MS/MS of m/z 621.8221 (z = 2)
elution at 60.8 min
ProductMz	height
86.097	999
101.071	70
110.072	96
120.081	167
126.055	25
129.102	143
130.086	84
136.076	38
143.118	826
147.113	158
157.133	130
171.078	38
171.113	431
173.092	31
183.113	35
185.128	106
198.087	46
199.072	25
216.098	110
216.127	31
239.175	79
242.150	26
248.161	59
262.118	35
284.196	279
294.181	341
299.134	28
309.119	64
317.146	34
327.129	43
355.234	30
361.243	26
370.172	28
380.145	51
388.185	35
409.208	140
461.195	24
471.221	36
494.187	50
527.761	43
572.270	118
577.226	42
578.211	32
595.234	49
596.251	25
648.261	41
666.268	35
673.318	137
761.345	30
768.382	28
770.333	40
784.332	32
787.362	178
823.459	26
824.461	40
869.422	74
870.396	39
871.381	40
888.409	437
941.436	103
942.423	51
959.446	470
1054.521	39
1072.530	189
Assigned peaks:
mz,ion
147.113,y1+ +K
294.181,y2+ +F
409.208,y3+ +D
572.270,y4+ +Y
673.318,y5+ +T
787.362,y6+ +N
888.409,y7+ +T
959.446,y8+ +A
1072.530,y9+ +L
171.113,b2+ +GI
284.196,b3+ +L
355.234,b4+ +A
129.102,y1-H2O+
130.086,y1-NH3+
770.333,y6-NH3+
870.396,y7-H2O+
871.381,y7-NH3+
941.436,y8-H2O+
942.423,y8-NH3+
471.221,y8-H2O++
1054.521,y9-H2O+
527.761,y9-H2O++
143.118,a2+
157.133,LA-CO internal
173.092,AT internal
185.128,LA internal
198.087,TN-H2O internal
216.098,TN internal
299.134,TNT-H2O internal
317.146,TNT internal
380.145,TYD internal
388.185,ATNT internal
494.187,NTYD internal
86.097,immonium L/I
120.081,immonium F
136.076,immonium Y
Top candidate: GILATNTYDFK (almost certain, 99%)
Molecular formula: C57H87N13O18 | Error: +0.4 ppm | Bond coverage: 9 of 10 | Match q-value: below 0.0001 | Source protein: Aminopeptidase (pepC, A0AAX1K125) | Protein's organism: Streptococcus mutans | Neutral mass: 1241.630 Da

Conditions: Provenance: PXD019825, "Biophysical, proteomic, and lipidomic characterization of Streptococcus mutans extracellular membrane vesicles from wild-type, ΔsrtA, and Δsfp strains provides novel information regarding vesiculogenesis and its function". Sample source (organism): Streptococcus mutans serotype C. Conditions of this sample: material: cytoplasmic membrane; medium: Terleckyj defined medium; genotype: sfp deletion. The sample was digested using trypsin. MS/MS acquired on Q Exactive HF.